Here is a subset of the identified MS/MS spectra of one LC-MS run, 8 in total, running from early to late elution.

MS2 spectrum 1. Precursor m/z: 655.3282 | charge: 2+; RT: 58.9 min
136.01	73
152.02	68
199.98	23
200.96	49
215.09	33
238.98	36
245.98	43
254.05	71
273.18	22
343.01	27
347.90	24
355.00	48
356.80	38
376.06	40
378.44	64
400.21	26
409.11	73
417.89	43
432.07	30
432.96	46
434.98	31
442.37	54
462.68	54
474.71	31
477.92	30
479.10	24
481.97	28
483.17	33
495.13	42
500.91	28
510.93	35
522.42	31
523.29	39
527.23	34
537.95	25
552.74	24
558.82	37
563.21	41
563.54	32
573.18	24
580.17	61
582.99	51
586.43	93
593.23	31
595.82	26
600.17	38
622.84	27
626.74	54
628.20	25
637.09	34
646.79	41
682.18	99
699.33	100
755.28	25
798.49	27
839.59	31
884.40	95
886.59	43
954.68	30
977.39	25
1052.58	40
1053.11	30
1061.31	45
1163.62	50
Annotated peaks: y2 (245.98); b5 (483.17); y5 (527.23); y6 (628.20); b7 (682.18); y7 (699.33); a8 (755.28); y9 (884.40)
Best hit: [Gln->pyro-Glu]-QQGEGQATPALAR (0.99)
Molecular formula: C54H88N18O20; Monoisotopic mass: 1308.6422 Da; Explained intensity: 17%; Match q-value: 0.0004

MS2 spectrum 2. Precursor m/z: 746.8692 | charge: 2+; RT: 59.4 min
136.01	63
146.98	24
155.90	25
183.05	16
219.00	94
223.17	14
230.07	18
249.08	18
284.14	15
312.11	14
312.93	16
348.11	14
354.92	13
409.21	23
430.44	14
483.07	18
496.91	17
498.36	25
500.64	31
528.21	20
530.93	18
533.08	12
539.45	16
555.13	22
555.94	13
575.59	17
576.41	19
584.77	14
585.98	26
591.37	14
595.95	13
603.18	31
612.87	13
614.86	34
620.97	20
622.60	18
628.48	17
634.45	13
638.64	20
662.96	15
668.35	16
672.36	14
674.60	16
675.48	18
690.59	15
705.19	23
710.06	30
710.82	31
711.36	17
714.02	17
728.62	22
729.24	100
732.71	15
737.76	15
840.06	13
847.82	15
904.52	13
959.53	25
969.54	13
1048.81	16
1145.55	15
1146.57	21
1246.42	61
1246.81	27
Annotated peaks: a2 (219.00); b3 (348.11); y5 (533.08); y12-H2O 2+ (614.86); y7-H2O (711.36); y7 (729.24); parent-H2O 2+ (737.76); y9 (959.53); y11 (1145.55); y12 (1246.42)
Best hit: M[Oxidation]VTADTEPVTVASR (0.90)
Molecular formula: C61H105N17O24S; Monoisotopic mass: 1491.7239 Da; Explained intensity: 27%; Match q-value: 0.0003

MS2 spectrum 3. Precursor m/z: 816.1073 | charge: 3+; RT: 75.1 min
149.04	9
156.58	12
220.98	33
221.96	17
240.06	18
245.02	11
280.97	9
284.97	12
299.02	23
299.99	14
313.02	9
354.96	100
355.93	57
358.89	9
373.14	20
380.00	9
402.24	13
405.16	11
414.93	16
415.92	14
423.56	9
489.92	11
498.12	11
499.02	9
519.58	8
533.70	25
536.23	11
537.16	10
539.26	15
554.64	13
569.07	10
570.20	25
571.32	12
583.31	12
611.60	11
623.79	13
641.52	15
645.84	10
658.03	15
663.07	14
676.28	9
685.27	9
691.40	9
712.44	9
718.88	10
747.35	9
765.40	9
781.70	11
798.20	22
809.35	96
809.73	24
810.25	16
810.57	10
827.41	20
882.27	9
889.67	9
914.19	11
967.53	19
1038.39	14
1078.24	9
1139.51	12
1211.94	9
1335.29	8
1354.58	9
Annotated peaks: a3 (240.06); y4 (402.24); y9 2+ (405.16); y6 (570.20); y6 isotope (571.32); b13 2+ (583.31); y15 2+ or y7 (641.52); y8 (712.44); y9 (809.35); y11 (967.53); y12 (1038.39); y13 (1139.51)
Best hit: AVPFKPAGASAPAAATASAPAAPASAPK (0.90)
Molecular formula: C110H176N30O33; Monoisotopic mass: 2445.3016 Da; Explained intensity: 24%; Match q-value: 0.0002

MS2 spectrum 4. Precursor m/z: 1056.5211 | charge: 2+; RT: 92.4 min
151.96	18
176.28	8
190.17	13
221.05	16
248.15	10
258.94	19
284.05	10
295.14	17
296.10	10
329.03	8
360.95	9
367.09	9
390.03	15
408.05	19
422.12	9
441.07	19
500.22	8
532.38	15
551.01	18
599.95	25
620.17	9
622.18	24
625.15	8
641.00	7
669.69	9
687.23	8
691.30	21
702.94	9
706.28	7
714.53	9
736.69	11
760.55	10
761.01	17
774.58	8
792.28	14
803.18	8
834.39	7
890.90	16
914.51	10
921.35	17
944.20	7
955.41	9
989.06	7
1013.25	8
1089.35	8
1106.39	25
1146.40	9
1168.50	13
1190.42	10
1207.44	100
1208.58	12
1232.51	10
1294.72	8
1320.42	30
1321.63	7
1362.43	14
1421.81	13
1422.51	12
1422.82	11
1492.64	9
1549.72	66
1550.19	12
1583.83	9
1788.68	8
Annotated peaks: y5 (551.01); b7 (620.17); y6 (622.18); b8 (691.30); b9 (792.28); y8 (834.39); y9 (921.35); y11-NH3 (1089.35); y11 (1106.39); y12-NH3 (1190.42); y12 (1207.44); y12 isotope (1208.58); y13 (1320.42); y14 (1421.81); y15 (1492.64); y16 (1549.72)
Best hit: LGYSAAGATITGQSPDAYAAAR (0.90)
Molecular formula: C91H142N26O32; Monoisotopic mass: 2111.0283 Da; Explained intensity: 42%; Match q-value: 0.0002

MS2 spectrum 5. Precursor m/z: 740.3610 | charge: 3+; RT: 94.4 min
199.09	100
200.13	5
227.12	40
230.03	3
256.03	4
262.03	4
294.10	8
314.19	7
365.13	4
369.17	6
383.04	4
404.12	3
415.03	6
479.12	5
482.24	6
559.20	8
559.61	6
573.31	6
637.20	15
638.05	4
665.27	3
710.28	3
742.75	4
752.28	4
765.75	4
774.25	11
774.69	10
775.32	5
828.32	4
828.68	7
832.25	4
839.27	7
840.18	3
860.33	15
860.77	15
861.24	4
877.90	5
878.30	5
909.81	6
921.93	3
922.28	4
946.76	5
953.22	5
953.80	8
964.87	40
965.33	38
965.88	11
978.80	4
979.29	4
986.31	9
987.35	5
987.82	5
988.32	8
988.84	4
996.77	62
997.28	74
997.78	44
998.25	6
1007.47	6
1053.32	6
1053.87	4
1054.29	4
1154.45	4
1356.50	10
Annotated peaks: a2 (199.09); b2 (227.12); y2 (294.10); b3 (314.19); y3-H2O (404.12); b5-H2O (482.24); y6 (637.20); y6 isotope (638.05); y7 (752.28); y13 2+ (774.25); y8 (839.27); y8 isotope (840.18); y15 2+ (860.33); y16 2+ (909.81); y9 (986.31); y9 isotope (987.35); y18 2+ (997.28)
Best hit: IISSVGDERYLFSDGTGQM[Oxidation]K (0.99)
Molecular formula: C95H151N25O34S; Monoisotopic mass: 2218.0576 Da; Explained intensity: 43%; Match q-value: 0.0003

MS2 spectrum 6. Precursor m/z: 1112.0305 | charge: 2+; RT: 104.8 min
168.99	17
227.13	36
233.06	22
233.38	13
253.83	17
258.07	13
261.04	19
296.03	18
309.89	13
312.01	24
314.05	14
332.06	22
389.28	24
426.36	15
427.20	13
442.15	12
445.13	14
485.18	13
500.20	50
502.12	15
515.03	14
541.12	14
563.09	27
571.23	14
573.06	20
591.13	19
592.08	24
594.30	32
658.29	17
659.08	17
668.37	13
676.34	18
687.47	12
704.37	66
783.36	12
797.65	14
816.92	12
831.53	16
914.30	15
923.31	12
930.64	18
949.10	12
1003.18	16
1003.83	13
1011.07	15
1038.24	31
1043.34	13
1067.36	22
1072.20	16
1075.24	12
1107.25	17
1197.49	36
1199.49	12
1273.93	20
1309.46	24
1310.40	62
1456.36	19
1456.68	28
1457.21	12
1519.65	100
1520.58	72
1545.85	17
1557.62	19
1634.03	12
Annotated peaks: a2 (233.06); y2-NH3 (258.07); b2 (261.04); b3-H2O (314.05); b3 (332.06); a6 (563.09); b6-H2O (573.06); b6 (591.13); y6-NH3 (658.29); a7 (676.34); b7 (704.37); b8-H2O (783.36); y15 2+ (816.92); b9 (914.30); y8 (923.31); y9 (1038.24); y12 (1309.46); y14 (1519.65); y14 isotope (1520.58)
Best hit: M[Oxidation]LADSGLPIISADTM[Oxidation]EEAAQK (0.90)
Molecular formula: C92H155N23O36S2; Monoisotopic mass: 2222.0447 Da; Explained intensity: 38%; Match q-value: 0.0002

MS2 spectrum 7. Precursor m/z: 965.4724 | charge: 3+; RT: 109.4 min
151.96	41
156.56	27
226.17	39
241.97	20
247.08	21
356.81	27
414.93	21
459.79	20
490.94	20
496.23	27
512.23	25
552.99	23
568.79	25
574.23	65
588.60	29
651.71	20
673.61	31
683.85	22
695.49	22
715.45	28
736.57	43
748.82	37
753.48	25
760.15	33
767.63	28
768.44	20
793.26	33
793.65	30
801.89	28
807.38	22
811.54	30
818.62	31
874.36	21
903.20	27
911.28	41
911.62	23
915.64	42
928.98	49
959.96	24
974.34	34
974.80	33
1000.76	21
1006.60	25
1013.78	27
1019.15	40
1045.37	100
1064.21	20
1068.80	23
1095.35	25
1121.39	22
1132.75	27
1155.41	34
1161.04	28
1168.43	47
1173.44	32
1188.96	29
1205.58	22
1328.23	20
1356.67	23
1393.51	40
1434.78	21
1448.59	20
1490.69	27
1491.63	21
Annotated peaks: y5 (574.23); y21 3+ (793.26); y23 3+ (874.36); y9 (974.34); y10 (1045.37); b19 2+ or y19 2+ (1068.80); y20 2+ (1132.75); y11-H2O (1155.41); b21 2+ (1161.04); b11-H2O (1168.43); y11 (1173.44); y21 2+ (1188.96)
Best hit: ADSDELKNLTVEYDKQAESLAPTSNR (0.90)
Molecular formula: C121H196N34O48; Monoisotopic mass: 2893.3941 Da; Explained intensity: 25%; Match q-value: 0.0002

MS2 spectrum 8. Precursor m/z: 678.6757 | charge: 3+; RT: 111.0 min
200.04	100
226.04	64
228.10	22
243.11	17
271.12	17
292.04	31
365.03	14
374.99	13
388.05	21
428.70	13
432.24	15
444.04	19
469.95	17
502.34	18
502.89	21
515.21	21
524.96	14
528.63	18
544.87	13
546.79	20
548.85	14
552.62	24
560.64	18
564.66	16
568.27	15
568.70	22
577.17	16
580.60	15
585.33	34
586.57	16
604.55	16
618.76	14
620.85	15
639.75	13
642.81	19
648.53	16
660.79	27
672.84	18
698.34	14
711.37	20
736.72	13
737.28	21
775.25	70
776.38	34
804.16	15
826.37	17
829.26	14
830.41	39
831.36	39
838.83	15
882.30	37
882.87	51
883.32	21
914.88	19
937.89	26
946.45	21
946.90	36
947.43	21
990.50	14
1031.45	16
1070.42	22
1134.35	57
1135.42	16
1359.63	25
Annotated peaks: b3 (200.04); a4 (243.11); b4 (271.12); y9 2+ (568.27); parent-H2O 3+ (672.84); y12 2+ (737.28); y6 (775.25); y6 isotope (776.38); y14 2+ (838.83); y15 2+ (882.87); y17 2+ (946.90); y9 (1134.35); y9 isotope (1135.42); y11 (1359.63)
Best hit: AAGASGFLPKPFDPDQLM[Oxidation]R (0.90)
Molecular formula: C91H140N24O27S; Monoisotopic mass: 2033.0040 Da; Explained intensity: 33%; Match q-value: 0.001

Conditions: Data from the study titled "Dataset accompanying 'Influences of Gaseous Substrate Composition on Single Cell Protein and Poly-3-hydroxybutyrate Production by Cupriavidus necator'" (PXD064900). Species sampled: Cupriavidus necator H16. Cell lysis and trypsin digestion by pressure cycling; nanoLC 240 min on Ultimate 3000 with Orbitrap Fusion Lumos, data-dependent OT-IT acquisition; label-free quantification in Proteome Discoverer. Sample details: strain: H16 (ATCC 17699); material: cell pellet; medium: defined minimal medium DSM 55 modified. Proteins were subjected to digestion with trypsin. The peptides were measured on Orbitrap Fusion Lumos. Expect fragment mass errors of up to 0.5 m/z.